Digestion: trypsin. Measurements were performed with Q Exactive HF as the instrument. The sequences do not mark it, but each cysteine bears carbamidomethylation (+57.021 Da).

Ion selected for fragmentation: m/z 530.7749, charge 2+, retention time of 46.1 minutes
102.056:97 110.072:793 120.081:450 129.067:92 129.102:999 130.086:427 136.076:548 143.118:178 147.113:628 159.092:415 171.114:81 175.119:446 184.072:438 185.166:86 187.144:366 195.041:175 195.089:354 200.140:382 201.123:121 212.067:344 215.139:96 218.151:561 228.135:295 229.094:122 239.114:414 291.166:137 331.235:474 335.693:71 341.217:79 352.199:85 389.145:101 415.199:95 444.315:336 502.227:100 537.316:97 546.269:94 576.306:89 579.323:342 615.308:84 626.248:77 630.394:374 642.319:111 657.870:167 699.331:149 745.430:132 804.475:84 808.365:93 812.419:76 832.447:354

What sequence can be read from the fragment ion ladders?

The precursor at m/z 530.7749, charge 2+, has a neutral mass of 1059.535 Da.

y fragments, read from the C-terminus, starting with one water and one proton (19.018):
y1 147.113: +128.095 = K
y2 218.151: +71.038 = A
y3 331.235: +113.084 = L/I
y4 444.315: +113.080 = L/I
y5 630.394: +186.079 = W
y6 745.430: +115.036 = D
y7 832.447: +87.017 = S
Whole peptide (MH+) minus the last y ion: 228.10 = a gap that fits D + L/I, or E + V, or M + P, or N + N (order open)

These singly charged ions give only part of the sequence: (228.10 Da)SDWLLAK. L stands for leucine or isoleucine, which have the same mass.

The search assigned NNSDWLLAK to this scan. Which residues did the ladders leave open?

NN accounts for the 228.10 gap (calc. 228.086).
The whole peptide comes to 1059.535 Da, against 1059.535 measured.

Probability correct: 0.99
Fragment annotation: y1-H2O 129.102, y1-NH3 130.086, y1 147.113, immonium W 159.092, y2-H2O 200.140, y2-NH3 201.123, b2-NH3 212.067, y2 218.151, b2 229.094, y3 331.235, internal SDW 389.145, internal DWL 415.199, y4 444.315, internal SDWL 502.227, y5 630.394, y6 745.430, y7 832.447